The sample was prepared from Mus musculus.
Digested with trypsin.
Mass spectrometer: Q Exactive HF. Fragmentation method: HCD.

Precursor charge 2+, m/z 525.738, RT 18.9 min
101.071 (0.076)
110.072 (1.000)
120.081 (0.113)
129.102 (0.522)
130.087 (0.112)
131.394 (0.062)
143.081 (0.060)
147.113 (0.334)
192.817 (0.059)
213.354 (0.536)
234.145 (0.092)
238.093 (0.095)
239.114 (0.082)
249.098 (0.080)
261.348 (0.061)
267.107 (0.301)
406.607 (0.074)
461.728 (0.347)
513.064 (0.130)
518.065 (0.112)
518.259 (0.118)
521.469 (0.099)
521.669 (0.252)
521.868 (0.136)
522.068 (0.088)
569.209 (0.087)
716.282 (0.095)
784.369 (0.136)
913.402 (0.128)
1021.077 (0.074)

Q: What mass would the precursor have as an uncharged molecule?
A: 1049.461 Da, calculated as (m/z − 1.00728) × 2.

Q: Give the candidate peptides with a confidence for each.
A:
1) HECGAAFTSK (confidence 99%)

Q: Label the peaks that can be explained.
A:
m/z 110.072: imm. H
m/z 120.081: imm. F
m/z 129.102: y1-H2O
m/z 130.087: y1-NH3
m/z 143.081: int. AA
m/z 147.113: y1
m/z 234.145: y2
m/z 239.114: a2
m/z 249.098: b2-H2O
m/z 267.107: b2
m/z 569.209: b6
m/z 716.282: b7
m/z 784.369: y8
m/z 913.402: y9

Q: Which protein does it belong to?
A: Cullin-4A (Cul4a, Q3TCH7), residues 481 to 490; it is shared, with other genes numbering 1.

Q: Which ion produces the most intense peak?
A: mz=110.072; ion=imm. H; description=the immonium ion of histidine